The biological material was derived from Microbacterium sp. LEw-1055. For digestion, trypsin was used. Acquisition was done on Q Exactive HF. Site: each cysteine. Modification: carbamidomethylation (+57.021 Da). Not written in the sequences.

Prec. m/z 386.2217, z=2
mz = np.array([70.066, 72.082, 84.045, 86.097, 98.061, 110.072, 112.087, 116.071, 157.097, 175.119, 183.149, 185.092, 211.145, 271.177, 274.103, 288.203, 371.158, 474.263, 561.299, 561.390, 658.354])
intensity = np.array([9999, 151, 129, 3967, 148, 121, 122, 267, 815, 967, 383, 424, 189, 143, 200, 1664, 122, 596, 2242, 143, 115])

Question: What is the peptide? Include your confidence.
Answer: LPSGEIR 99%

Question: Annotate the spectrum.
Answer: 70.066 [imm P], 86.097 [imm L/I], 561.299 [y5], 288.203 [y2], 175.119 [y1], 157.097 [PS-CO internal], 474.263 [y4], 185.092 [PS internal], 183.149 [a2], 274.103 [SGE internal], 211.145 [b2], 271.177 [y2-NH3], 84.045 [imm E-H2O], 371.158 [PSGE internal], 112.087 [imm R-NH3], 658.354 [y6]

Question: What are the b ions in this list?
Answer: b2.

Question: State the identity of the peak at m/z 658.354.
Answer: The peak at m/z 658.354 is the ion y6, which here means the last 6 residues (PSGEIR), charge 1+.